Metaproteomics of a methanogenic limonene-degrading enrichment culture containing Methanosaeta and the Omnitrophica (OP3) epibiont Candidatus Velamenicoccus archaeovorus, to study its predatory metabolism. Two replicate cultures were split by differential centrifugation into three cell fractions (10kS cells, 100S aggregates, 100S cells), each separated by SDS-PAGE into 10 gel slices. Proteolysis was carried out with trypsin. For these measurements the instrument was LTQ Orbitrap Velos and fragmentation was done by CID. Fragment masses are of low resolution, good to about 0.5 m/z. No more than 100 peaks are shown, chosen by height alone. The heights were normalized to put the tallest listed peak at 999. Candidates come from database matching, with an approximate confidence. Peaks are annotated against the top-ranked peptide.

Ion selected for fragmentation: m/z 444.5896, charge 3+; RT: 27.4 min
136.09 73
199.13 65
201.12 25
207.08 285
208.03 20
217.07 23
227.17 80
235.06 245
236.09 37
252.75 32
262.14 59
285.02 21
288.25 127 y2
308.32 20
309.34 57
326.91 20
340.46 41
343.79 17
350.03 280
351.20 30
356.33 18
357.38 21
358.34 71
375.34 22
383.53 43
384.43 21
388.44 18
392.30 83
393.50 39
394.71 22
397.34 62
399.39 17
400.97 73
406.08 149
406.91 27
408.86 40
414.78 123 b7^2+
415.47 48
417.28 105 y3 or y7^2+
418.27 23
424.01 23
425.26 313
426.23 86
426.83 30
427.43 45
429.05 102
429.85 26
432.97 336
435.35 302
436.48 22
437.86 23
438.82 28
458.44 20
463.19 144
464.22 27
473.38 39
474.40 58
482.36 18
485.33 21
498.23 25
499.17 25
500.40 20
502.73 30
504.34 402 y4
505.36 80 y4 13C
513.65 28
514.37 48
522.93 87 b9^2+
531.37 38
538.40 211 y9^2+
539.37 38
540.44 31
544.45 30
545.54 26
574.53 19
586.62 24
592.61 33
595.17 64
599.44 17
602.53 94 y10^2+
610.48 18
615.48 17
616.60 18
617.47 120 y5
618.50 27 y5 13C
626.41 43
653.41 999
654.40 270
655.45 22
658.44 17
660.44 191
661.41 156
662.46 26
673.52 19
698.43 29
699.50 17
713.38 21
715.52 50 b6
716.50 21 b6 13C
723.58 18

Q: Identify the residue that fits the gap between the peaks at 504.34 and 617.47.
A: The two peaks differ by 113.13; this matches leucine or isoleucine (L/I), residue mass 113.08.

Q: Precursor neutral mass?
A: 1330.747 Da, the result of (m/z minus 1.00728) times 3.

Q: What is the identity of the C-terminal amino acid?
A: Arginine (R).

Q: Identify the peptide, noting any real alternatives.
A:
- KKLESELSELR [almost certain]

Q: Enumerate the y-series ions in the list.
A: y2, y4, y5, y9 and y10.

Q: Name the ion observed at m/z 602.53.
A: Assignment for m/z 602.53: y10^2+, i.e. the last 10 residues (KLESELSELR), charge 2+.

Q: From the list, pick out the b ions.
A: b6, b7 and b9.